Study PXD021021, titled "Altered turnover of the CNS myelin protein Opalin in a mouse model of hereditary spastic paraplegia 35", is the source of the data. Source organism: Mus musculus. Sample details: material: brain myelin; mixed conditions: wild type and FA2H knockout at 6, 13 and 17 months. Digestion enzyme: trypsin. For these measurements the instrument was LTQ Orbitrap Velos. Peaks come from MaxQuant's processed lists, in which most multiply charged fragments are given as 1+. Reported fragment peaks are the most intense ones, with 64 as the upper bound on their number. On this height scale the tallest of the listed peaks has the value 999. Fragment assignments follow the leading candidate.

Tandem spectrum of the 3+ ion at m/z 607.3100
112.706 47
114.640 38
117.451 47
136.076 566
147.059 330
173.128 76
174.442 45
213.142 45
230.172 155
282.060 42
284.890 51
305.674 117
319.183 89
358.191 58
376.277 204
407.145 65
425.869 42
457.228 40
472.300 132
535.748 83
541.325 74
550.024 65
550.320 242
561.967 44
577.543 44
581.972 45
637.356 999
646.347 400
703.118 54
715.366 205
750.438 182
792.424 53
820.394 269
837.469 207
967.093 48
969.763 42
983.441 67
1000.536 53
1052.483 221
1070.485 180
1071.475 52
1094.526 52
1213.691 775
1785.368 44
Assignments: y1 +K[+229.1629] at 376.277, y2 +C[+71.0371] at 550.320, y3 +S at 637.356, y3++ at 319.183, y4 +I at 750.438, y5 +S at 837.469, y6 +Y at 1000.536, b2 +[+229.1629]-EI at 472.300, b3 +C[+71.0371] at 646.347, b4 +C[+71.0371] at 820.394, b5 +Y at 983.441, b6 +S at 1070.485, b6-H2O at 1052.483, immonium Y at 136.076, intact tag at 230.172
Match: [+229.1629]-EIC[+71.0371]C[+71.0371]YSISC[+71.0371]K[+229.1629] (confidence 99%)
Molecular formula: C72[13C]8H132N16[15N]2O23S3; Calculated monoisotopic mass: 1818.9084 Da; Error: -0.1 ppm; Bonds covered: 8 of 9; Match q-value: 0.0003; Residues whose order the peaks leave open: E1-I2